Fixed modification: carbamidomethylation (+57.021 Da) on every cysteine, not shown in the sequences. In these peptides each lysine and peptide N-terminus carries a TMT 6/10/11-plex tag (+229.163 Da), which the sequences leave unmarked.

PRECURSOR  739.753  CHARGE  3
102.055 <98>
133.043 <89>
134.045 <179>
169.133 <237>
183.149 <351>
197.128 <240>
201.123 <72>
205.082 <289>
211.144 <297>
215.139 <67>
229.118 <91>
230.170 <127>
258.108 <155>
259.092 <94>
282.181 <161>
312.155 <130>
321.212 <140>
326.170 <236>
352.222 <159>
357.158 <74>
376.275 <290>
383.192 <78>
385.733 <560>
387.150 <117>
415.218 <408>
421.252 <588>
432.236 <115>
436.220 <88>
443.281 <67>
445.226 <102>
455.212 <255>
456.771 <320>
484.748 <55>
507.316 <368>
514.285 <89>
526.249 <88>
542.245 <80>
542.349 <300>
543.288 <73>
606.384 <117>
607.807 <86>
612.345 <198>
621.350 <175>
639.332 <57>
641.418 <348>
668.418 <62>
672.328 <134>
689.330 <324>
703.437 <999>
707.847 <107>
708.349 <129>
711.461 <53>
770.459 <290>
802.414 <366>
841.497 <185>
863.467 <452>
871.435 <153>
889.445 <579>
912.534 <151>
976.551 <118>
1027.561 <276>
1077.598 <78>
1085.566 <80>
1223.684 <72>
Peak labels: y1 +K = 376.275, y2 +M = 507.316, y3 +V = 606.384, y4 +P = 703.437, y4++ = 352.222, y5 +C = 863.467, y5++ = 432.236, y6 +L = 976.551, y7 +T = 1077.598, b3 +AAA = 443.281, b4 +V = 542.349, b5 +V = 641.418, b6 +E = 770.459, b7 +A = 841.497, b8 +A = 912.534, b9 +D = 1027.561, b11-H2O = 1223.684, internal AAD = 258.108, internal CPV = 357.158, internal EAAD = 387.150, immonium E = 102.055, immonium C(cam) = 133.043, cleaved tag = 230.170
Rank 1: AAAVVEAADLTLCPVMK (prob. 0.99)
Chemical formula: C92[13C]8H171N21[15N]2O28S2 | Calculated monoisotopic mass: 2216.2314 Da | Matched intensity: 39% | Observed mass: 2216.237 Da | Residues whose order the peaks leave open: A1-A3

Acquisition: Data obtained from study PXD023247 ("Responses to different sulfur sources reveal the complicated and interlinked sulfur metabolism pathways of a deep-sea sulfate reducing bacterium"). The sample was prepared from Oceanidesulfovibrio marinus. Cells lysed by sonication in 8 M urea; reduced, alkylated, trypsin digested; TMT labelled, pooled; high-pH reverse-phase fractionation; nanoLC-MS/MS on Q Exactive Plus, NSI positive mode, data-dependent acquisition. Experimental condition: run type: fraction series; strain: CS1; material: cells. The proteins underwent trypsin digestion. The instrument in this experiment was Q Exactive Plus; ions were fragmented by HCD.